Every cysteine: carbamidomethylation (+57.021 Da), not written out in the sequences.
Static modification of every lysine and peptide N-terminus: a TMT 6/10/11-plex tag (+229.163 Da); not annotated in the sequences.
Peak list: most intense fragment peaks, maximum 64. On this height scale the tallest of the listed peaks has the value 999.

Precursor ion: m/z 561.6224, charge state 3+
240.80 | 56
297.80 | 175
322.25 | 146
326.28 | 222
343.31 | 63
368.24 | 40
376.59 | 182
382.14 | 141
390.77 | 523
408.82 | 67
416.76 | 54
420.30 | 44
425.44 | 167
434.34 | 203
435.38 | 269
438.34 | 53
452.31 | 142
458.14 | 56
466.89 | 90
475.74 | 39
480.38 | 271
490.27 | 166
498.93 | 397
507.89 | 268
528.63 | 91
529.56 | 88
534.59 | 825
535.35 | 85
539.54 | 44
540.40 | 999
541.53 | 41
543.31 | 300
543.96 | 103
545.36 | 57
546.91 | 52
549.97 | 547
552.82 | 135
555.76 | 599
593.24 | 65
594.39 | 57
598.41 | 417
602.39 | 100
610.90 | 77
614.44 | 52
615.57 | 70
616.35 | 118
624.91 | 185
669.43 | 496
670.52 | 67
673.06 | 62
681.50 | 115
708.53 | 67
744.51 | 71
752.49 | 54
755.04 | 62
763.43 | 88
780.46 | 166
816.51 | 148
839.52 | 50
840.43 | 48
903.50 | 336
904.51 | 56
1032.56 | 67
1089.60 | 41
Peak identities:
mz,ion
322.25,y2
435.38,y3
598.41,y4
669.43,y5
816.51,y6
408.82,y6++
903.50,y7
1032.56,y8
1089.60,y9
545.36,y9++
602.39,y10++
343.31,b1
480.38,b2
240.80,b2++
297.80,b3++
326.28,b4++
780.46,b5
390.77,b5++
434.34,b6++
543.31,b8++
624.91,b9++
681.50,b10++
755.04,b11++
763.43,b5-NH3
425.44,b6-H2O++
498.93,b7-H2O++
534.59,b8-H2O++
752.49,a5
452.31,y7++ or a2
507.89,b7++ or y8-H2O++
555.76,precursor-H2O+++
670.52,y5 isotope
904.51,y7 isotope
Proposed peptide: IHNGESM(ox)AYLFR
Estimated confidence: 0.98
Competing matches: none
PTMs: oxidation on M7; Molecular formula: C72[13C]4H116N19[15N]O21S; Protein: Phosphoribosyl pyrophosphate synthase-associated protein 1 (PRPSAP1, Q14558); Taxon: Homo sapiens; Observed mass: 1681.845 Da

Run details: The sample was sourced from Homo sapiens. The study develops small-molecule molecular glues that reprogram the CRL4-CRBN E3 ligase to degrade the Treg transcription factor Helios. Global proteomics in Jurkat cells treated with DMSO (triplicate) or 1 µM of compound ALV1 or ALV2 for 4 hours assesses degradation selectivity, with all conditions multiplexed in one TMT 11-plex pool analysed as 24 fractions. Recorded for this sample: run type: fraction series; strain: Jurkat; material: cells; health: T-cell acute lymphoblastic leukemia cell line; time: 4 hours; tmt channels: vehicle (DMSO) x3, ALV1 1 µM, ALV2 1 µM; fraction: 16. Digestion: trypsin. The fragmentation method was CID, and the measurements were made on Orbitrap Fusion Lumos. Fragment tolerance: 0.5 m/z.